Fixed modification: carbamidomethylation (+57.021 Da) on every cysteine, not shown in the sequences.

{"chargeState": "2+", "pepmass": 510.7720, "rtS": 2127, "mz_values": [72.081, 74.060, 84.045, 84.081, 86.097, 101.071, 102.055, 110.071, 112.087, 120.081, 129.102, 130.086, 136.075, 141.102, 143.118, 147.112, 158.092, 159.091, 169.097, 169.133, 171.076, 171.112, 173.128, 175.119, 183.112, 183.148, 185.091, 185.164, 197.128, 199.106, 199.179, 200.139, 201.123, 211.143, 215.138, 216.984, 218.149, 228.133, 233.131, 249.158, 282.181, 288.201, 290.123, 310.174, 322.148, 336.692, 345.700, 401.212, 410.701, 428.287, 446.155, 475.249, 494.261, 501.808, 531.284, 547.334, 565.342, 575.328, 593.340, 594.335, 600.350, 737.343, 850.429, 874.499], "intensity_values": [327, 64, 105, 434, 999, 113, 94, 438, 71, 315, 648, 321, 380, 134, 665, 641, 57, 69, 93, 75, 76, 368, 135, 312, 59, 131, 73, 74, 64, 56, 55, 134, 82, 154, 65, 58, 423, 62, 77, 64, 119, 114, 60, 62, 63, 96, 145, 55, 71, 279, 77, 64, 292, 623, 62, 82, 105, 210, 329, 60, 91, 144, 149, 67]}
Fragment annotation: y1 +K = 147.112, y2 +Y = 310.174, y4 +PS = 494.261, y6 +NE = 737.343, y7 +I = 850.429, y8^2 +V = 475.249, b2 +AV = 171.112, y1-18 = 129.102, y1-17 = 130.086, a2 = 143.118, immonium V = 72.081, immonium E-18 = 84.045, immonium K-17 = 84.081, immonium L/I = 86.097, immonium E = 102.055, immonium Y = 136.075
Proposed sequence: AVINEPSYK - 0.99
Formula: C46H73N11O15
Calculated monoisotopic mass: 1019.5288 Da
Bonds covered: 6 of 8
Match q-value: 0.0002
From protein: UDP-glucuronosyltransferase 2A3 (Ugt2a3, Q8BWQ1)
Species: Mus musculus
Neutral mass: 1019.529 Da
Stretches of unproven order: N4-E5, P6-S7

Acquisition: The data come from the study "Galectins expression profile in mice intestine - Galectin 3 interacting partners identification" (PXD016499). In terms of species, the sample is from Mus musculus. The study asks whether glycolipid- and galectin-driven (GL-Lect) endocytosis operates in mouse intestinal enterocytes. Galectins in jejunum enterocyte lysates were enriched with lactose beads and identified by MS. His-tagged galectin-3 bound to jejunum (versus PBS alone) was pulled down with Ni-NTA to identify its binding partners. Experimental condition: strain: C57BL/6; material: jejunum enterocytes. The peptides come from proteins digested with trypsin. Fragmentation used: HCD.